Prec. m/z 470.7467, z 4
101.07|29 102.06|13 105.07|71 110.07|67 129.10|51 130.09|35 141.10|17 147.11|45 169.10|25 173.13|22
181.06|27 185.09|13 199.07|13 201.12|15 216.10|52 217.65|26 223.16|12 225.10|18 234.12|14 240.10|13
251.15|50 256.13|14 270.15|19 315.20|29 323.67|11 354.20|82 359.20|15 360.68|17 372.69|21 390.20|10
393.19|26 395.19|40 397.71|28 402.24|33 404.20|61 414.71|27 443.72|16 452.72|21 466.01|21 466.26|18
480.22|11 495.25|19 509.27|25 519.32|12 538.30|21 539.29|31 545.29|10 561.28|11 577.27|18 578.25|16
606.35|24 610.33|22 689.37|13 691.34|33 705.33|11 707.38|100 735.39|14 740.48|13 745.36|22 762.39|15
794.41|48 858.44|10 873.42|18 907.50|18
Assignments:
147.11  y1
519.32  y5
606.35  y6
735.39  y7
360.68  b6^2
404.20  b7^2
452.72  b8^2
509.27  b9^2
129.10  y1-H2O
130.09  y1-NH3
395.19  b7-H2O^2
443.72  b8-H2O^2
101.07  Q immonium
102.06  E immonium
110.07  H immonium
Proposed sequence: SRHNPQSPLQESSATLK (prob. 0.99)
Mods: none
Monoisotopic mass: 1878.9548 Da
Error: +1.5 ppm
Backbone bonds with an ion: 8 of 16
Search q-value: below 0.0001
Residues whose order the peaks leave open: S1-Q6, S13-L16

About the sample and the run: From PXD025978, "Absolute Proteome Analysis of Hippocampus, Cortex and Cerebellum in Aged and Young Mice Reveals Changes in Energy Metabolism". The biological material was derived from Mus musculus. The sample: strain: C57BL/10J; extract: SDS lysate, MED FASP LysC and trypsin digest. Digestion of the proteins employed trypsin. The instrument was Q Exactive HF, and the fragmentation method was HCD.